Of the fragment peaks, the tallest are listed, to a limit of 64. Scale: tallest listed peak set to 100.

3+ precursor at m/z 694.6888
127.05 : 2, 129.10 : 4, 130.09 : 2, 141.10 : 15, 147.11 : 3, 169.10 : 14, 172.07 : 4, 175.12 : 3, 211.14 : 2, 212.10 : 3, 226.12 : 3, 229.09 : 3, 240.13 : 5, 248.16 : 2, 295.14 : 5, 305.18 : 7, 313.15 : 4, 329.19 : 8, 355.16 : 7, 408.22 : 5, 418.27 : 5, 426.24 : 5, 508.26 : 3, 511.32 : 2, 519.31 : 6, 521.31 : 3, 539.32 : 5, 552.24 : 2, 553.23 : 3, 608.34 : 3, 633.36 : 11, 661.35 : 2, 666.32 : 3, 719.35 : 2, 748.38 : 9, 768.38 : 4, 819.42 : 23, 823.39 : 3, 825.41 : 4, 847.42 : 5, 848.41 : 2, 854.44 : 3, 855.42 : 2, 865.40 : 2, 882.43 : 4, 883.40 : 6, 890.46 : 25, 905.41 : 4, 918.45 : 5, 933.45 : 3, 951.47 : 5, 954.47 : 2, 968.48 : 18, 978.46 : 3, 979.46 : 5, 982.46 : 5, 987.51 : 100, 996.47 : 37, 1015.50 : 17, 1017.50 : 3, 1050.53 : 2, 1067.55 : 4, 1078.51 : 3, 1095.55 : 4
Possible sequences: unknown

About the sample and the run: The sample material stems from Candidatus Methylomirabilis lanthanidiphila. Conditions of this sample: material: enriched S-layer patches from bioreactor enrichment culture; medium: nitrite mineral medium with methane; extract: S-layer enrichment (SDS boiling, ultracentrifugation). The enzyme used for digestion was trypsin. These spectra were measured on Q Exactive.